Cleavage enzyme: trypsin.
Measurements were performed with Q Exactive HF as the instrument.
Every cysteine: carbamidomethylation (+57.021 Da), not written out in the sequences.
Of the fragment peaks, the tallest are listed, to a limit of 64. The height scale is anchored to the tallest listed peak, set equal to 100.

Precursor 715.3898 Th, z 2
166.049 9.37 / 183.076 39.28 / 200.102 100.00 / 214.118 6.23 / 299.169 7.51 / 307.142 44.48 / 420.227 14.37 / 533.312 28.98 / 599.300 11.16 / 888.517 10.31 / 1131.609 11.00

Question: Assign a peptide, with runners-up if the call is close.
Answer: AQVNELEIILCK, probability 99%

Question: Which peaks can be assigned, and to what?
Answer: 183.076 -> b2-NH3, 200.102 -> b2, 214.118 -> VN internal, 299.169 -> b3, 307.142 -> y2, 420.227 -> y3, 533.312 -> y4, 888.517 -> y7, 1131.609 -> y9

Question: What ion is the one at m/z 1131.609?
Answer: The annotation at m/z 1131.609 is y9, which stands for the last 9 residues (NELEIILCK), charge 1+.

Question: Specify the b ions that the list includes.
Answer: b2 and b3.